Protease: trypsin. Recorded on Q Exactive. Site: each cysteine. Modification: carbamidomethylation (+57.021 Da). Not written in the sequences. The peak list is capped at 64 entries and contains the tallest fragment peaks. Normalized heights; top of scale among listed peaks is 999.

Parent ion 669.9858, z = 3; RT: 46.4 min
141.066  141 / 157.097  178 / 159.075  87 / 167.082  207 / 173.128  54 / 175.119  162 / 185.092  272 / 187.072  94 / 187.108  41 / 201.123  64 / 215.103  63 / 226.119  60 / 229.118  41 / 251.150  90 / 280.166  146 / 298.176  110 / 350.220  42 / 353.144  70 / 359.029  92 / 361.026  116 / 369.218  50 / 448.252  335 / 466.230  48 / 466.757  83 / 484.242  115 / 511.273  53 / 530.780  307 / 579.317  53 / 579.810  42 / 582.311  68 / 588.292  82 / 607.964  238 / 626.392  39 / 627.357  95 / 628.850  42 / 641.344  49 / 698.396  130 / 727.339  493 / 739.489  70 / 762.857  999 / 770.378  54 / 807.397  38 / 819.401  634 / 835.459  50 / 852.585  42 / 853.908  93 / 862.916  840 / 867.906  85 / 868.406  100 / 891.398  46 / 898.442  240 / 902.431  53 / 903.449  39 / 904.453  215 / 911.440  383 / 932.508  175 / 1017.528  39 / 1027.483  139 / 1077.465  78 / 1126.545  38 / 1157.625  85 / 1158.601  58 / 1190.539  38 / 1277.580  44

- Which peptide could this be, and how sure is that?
  ADPSLADYDRPPFDVSSR
Chance of being right: 99%

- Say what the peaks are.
  - y13++, 762.857
- y15++, 862.916
- y14++, 819.401
- y12++, 727.339
- y16++, 911.440
- y4, 448.252
- y9++, 530.780
- int(PS), 185.092
- y16+++, 607.964
- y8, 904.453
- int(PS-H2O), 167.082
- int(PS-CO), 157.097
- y1, 175.119
- int(PSL-H2O), 280.166
- b5, 484.242
- int(PSL), 298.176
- b2, 187.072
- y15-H2O++, 853.908
- a2, 159.075
- y10++, 588.292
- b4-H2O, 353.144
- int(SL), 201.123
- int(SL-CO), 173.128
- y16-H2O++, 902.431
- b5-H2O, 466.230
- int(VS), 187.108
- y7, 807.397
Probable second peptide in the scan: VDVEGAEYGVFR/2 at m/z 670.83, with b2 215.103, y5 641.344, y6 770.378, y8 898.442, y9 1027.483